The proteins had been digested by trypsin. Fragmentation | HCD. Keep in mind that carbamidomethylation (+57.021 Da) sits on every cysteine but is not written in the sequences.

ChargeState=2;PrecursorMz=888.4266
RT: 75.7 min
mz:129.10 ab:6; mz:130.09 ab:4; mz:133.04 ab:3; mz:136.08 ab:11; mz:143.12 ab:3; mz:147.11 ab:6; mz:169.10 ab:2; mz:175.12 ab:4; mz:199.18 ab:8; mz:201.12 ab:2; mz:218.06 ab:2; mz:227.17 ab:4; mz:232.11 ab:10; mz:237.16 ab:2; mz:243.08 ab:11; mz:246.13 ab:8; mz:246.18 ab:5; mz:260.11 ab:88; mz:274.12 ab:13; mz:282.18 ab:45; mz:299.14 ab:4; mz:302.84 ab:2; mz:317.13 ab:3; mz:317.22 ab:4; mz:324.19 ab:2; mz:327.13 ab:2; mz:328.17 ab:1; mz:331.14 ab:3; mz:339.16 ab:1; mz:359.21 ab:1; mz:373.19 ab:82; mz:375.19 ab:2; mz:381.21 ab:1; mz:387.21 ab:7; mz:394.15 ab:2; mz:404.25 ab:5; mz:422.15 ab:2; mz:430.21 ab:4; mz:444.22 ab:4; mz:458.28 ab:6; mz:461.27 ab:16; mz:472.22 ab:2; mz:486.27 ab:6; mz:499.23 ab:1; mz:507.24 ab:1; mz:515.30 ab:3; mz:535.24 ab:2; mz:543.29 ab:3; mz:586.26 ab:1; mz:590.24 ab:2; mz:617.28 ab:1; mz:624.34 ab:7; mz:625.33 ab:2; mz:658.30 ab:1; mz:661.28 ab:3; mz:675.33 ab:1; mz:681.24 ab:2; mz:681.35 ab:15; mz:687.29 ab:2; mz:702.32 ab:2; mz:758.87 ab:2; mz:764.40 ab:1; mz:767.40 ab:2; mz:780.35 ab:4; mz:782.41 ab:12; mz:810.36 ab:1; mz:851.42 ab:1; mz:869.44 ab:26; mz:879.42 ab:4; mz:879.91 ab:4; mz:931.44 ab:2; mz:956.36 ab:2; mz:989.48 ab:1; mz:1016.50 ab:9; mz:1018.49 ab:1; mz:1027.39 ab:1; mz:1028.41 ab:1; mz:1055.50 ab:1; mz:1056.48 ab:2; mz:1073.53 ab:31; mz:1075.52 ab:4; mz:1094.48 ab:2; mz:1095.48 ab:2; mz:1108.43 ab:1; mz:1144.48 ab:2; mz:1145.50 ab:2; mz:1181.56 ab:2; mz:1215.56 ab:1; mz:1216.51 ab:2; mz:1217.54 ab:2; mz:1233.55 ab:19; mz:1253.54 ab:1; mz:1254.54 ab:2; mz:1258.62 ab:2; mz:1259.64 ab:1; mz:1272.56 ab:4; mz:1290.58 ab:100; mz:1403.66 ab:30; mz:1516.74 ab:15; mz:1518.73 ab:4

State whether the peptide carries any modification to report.
No reportable modification.

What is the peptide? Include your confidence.
VCLIGCGFSTGYGSAVK - 99%

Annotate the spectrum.
1290.58 is y13+; 260.11 is b2+; 373.19 is b3+; 1073.53 is y11+; 1403.66 is y14+; 869.44 is y9+; 1233.55 is y12+; 461.27 is y5+; 681.35 is y7+; 1516.74 is y15+; 274.12 is CL internal; 782.41 is y8+; 136.08 is imm. Y; 232.11 is a2+; 1016.50 is y10+; 246.13 is CL-CO internal; 199.18 is LI-CO internal; 624.34 is y6+; 387.21 is CLI internal; 147.11 is y1+; 129.10 is y1-H2O+; 458.28 is a4+; 486.27 is b4+; 246.18 is y2+; 404.25 is y4+; 444.22 is CLIG internal; 1272.56 is y13-H2O+; 879.42 is prec-H2O++; 227.17 is LI internal; 317.22 is y3+; 130.09 is y1-NH3+; 879.91 is prec-NH3++; 543.29 is b5+; 331.14 is IGC internal; 133.04 is imm. C(cam); 515.30 is a5+; 1216.51 is y12-NH3+; 758.87 is y15++; 1095.48 is b10+; 422.15 is GCGF internal; 218.06 is GC internal; 1055.50 is y11-H2O+; 851.42 is y9-H2O+; 1215.56 is y12-H2O+; 764.40 is y8-H2O+; 617.28 is y12++

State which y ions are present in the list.
y1, y2, y3, y4, y5, y6, y7, y8, y9, y10, y11, y12, y13, y14 and y15.